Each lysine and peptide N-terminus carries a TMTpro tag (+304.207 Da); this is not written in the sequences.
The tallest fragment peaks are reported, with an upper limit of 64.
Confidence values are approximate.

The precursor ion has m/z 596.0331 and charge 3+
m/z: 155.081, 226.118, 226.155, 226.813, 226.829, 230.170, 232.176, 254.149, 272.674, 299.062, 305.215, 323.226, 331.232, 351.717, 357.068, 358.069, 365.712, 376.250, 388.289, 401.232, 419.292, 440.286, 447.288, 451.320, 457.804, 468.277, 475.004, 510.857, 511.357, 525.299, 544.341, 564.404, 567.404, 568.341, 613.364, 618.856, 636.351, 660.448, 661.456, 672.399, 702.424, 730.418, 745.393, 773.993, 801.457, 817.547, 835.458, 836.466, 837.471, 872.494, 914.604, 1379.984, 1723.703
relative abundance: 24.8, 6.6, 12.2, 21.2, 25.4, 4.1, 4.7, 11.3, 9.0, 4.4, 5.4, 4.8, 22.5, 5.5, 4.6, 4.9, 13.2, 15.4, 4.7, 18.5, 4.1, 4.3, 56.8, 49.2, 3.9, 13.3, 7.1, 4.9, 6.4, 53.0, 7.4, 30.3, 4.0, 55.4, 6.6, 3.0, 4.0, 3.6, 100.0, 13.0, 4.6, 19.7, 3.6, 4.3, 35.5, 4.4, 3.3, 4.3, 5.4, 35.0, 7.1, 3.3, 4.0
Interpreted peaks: 451.320 -> y1, 564.404 -> y2, 661.456 -> y3, 331.232 -> y3++, 817.547 -> y5, 914.604 -> y6, 457.804 -> y6++, 376.250 -> b1, 447.288 -> b2, 544.341 -> b3, 730.418 -> b4, 801.457 -> b5, 872.494 -> b6, 613.364 -> y9-NH3++, 419.292 -> a2, 702.424 -> a4, 155.081 -> int. PG, 226.118 -> int. APG, 254.149 -> int. PGV, 305.215 -> whole tag
Potential peptides:
  AAPWAAPGVPLK (near certain)
PTMs: only the fixed ones
Formula: C73[13C]14H138N16[15N]4O19
Theoretical neutral mass: 1785.0798 Da
Mass error: -1.3 ppm
Matched intensity: 57%
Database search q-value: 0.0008
Order not fixed by the main ion series: G8-V9

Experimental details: The protein sample was treated with trypsin for digestion. Acquired on Orbitrap Fusion Lumos.